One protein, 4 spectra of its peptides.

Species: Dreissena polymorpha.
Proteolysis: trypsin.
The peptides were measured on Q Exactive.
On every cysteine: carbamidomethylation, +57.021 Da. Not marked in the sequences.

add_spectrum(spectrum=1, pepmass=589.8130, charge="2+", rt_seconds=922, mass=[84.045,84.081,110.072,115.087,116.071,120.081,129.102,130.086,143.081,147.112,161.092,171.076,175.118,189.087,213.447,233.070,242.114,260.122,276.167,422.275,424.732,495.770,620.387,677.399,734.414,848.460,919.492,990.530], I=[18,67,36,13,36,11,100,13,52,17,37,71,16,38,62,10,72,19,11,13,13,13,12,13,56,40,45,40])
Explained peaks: 129.10: y1-H2O | 242.11: b3-H2O | 171.08: b2-H2O | 84.08: immonium K-NH3 | 734.41: y7 | 143.08: int(AA) | 919.49: y9 | 990.53: y10 | 848.46: y8 | 189.09: b2 | 161.09: a2 | 260.12: b3 | 147.11: y1 | 424.73: y8++ | 130.09: y1-NH3 | 677.40: y6 | 495.77: y10++ | 422.28: y3 | 115.09: int(AA-CO) | 120.08: immonium F | 276.17: int(FK)
Call: STAANGGPTFKK [firm, 99%]

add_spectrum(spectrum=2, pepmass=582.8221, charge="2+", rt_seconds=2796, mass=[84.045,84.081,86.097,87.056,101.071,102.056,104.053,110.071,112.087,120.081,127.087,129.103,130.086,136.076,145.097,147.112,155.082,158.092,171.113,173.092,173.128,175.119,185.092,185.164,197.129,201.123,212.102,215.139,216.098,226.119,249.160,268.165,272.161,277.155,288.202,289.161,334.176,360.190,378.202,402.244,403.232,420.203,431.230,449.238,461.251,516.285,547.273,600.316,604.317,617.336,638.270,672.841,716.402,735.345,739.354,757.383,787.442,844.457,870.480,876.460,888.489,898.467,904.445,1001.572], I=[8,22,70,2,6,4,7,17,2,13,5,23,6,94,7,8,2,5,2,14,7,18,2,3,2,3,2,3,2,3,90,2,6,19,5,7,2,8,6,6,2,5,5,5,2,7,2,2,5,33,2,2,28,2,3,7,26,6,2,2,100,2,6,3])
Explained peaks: 888.49: y9 | 136.08: immonium Y | 249.16: a2 | 86.10: immonium L/I | 617.34: y6 | 716.40: y7 | 787.44: y8 | 277.16: b2 | 175.12: y1 | 173.09: int(TA) | 360.19: b3-H2O | 145.10: int(TA-CO) | 289.16: y3 | 516.29: y5 | 173.13: int(VT-CO) | 378.20: b3 | 272.16: int(TAV) | 402.24: y4 | 431.23: b4-H2O | 158.09: y1-NH3 | 449.24: b4 | 215.14: int(IT) | 1001.57: y10 | 201.12: int(VT) | 112.09: immonium R-NH3 | 155.08: int(TA-H2O) | 870.48: y9-H2O | 216.10: int(TN) | 197.13: int(IT-H2O) | 171.11: int(AV) | 87.06: immonium N
Call: YITAVTNIGGR [firm, 99%]

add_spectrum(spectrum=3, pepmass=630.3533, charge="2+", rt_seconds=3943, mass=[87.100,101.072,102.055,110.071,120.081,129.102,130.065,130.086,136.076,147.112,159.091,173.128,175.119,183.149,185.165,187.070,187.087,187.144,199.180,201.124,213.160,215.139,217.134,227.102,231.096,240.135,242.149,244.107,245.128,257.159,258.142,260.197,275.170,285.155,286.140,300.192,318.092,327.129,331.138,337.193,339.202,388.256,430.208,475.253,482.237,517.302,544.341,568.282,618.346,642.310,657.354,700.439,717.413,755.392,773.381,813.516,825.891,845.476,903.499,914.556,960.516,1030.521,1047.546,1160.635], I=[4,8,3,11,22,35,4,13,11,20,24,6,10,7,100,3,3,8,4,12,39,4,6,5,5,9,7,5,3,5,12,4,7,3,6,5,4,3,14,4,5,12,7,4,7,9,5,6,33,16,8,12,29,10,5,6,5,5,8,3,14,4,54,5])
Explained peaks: 185.17: a2 | 1047.55: y9 | 213.16: b2 | 129.10: y1-H2O | 618.35: y5 | 717.41: y6 | 159.09: immonium W | 147.11: y1 | 331.14: int(SGW) | 960.52: y8 | 130.09: y1-NH3 | 388.26: y3 | 258.14: y2-NH3 | 201.12: int(LS) | 517.30: y4 | 903.50: y7 | 101.07: immonium Q | 430.21: int(SGWV) | 275.17: y2 | 242.15: int(LQ) | 173.13: int(LS-CO) | 1160.64: y10 | 244.11: int(GW) | 300.19: b3 | 257.16: y2-H2O | 231.10: int(TE) | 339.20: b4-H2O | 1030.52: y9-NH3 | 102.06: immonium E
Call: VLSGWVTELQK [firm, 99%]

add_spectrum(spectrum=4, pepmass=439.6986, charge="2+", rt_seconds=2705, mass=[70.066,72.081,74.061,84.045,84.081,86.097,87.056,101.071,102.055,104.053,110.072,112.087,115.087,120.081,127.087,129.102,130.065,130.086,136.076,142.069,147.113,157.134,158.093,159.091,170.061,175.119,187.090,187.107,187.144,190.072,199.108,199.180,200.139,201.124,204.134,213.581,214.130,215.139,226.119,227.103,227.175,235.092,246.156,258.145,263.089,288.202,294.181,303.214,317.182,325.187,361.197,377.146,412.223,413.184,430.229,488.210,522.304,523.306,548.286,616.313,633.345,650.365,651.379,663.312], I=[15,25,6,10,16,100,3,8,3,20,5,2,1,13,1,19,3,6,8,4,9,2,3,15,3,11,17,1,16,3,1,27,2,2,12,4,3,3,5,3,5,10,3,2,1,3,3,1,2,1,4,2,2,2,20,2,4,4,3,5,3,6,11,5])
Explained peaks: 430.23: y4 | 104.05: immonium M | 129.10: y1-H2O | 84.08: immonium K-NH3 | 70.07: immonium P | 159.09: immonium W | 204.13: y2 | 235.09: a2 | 84.05: immonium E-H2O | 147.11: y1 | 130.09: y1-NH3 | 616.31: y5 | 102.06: immonium E | 412.22: y4-H2O | 413.18: int(WPE) | 263.09: b2 | 187.11: y2-NH3
Call: MMWPEGK [good, 85%]

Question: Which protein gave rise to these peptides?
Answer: Myosin ID (DPMN_061933, A0A9D4HHM2).

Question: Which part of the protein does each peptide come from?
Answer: YITAVTNIGGR (120-130), MMWPEGK (551-557), VLSGWVTELQK (773-783), STAANGGPTFKK (987-998).

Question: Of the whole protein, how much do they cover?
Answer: The protein has 1010 residues and they cover 41 of them (4%).